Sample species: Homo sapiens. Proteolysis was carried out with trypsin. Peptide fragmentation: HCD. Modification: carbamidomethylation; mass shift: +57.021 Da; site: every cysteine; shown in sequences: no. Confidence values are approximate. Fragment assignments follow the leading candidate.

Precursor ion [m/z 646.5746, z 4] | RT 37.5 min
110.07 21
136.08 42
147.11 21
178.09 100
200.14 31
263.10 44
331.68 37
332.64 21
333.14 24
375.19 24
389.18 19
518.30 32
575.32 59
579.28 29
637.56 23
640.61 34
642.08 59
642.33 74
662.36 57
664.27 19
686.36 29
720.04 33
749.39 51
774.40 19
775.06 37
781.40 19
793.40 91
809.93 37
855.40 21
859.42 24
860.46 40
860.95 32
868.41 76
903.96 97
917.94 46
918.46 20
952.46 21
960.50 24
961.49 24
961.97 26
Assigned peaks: 110.07 = H immonium, 136.08 = Y immonium, 147.11 = y1, 178.09 = a1, 263.10 = b2, 331.68 = y7++, 332.64 = b5++, 375.19 = y8++, 389.18 = b6++, 518.30 = y5, 575.32 = y6, 579.28 = b15+++, 642.08 = precursor-H2O++++, 642.33 = precursor-NH3++++, 662.36 = y7, 664.27 = b5, 686.36 = y20+++, 720.04 = y21+++, 749.39 = y8, 774.40 = y22+++, 781.40 = y15++, 793.40 = y23+++, 809.93 = y16++, 859.42 = b15-H2O++, 860.46 = y17++, 868.41 = b15++, 903.96 = y18++, 917.94 = b16++, 952.46 = b17-H2O++, 960.50 = y19++
Shortlist:
#1 [+42.0106]-YGYTHLSTGDLLRSEVSSGSARGK (prob. 99%)
PTMs: acetylation on the N-terminus
Molecular formula: C110H175N33O39
Error: -1.2 ppm
Backbone bonds with an ion: 15 of 23
Organism: Homo sapiens
Neutral mass: 2582.269 Da
Order not fixed by the main ion series: D10-E15, S20-G23